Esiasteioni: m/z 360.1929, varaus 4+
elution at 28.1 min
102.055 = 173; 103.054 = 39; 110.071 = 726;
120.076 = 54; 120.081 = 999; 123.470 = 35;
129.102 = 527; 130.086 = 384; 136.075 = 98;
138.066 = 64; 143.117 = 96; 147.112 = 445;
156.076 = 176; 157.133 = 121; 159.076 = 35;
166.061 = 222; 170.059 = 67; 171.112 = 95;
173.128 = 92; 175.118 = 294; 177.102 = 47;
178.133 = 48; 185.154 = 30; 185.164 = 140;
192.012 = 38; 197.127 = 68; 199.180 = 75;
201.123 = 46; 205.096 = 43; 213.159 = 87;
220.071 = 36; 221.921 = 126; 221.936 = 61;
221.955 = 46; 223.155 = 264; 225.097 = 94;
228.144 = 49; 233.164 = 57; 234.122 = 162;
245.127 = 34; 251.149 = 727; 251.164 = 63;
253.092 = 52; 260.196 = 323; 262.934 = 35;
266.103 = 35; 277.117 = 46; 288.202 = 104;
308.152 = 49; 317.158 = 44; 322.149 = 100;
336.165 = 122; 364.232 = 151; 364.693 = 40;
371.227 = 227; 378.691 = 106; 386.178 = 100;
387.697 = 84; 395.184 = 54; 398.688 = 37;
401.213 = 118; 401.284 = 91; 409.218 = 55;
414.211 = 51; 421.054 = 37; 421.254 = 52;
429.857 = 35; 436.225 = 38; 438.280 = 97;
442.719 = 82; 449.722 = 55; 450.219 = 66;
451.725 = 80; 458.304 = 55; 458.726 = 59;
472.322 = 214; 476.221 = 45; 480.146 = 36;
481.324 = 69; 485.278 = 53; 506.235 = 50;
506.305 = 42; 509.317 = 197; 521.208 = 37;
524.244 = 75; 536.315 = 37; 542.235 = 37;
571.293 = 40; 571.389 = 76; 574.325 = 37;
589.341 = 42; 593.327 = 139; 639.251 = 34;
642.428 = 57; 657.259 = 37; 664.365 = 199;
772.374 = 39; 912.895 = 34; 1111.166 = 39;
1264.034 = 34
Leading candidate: IHIASDHAGFELK
Confidence: 70%
Also possible: IHIGTDHAGFELK, 20%
Observed mass: 1436.742 Da
Peak labels, taking the likeliest candidate: 147.11 = y1+; 260.20 = y2+; 593.33 = y5+; 664.37 = y6+; 401.21 = y7++; 458.73 = y8++; 251.15 = b2+; 364.23 = b3+; 387.70 = b7++; 451.73 = b9++; 129.10 = y1-H2O+; 130.09 = y1-NH3+; 371.23 = y3-H2O+; 449.72 = y8-H2O++; 450.22 = y8-NH3++; 378.69 = b7-H2O++; 414.21 = b8-H2O++; 442.72 = b9-H2O++; 223.16 = a2+; 159.08 = internal AS; 177.10 = internal GF-CO; 205.10 = internal GF; 225.10 = internal DH-CO; 253.09 = internal DH; 277.12 = internal FE; 409.22 = internal HIAS; 102.06 = immonium E; 110.07 = immonium H; 120.08 = immonium F

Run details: Conditions of this sample: organism: Homo sapiens; material: ancient dental calculus; protein fraction: insoluble (GuHCl). Digestion: trypsin.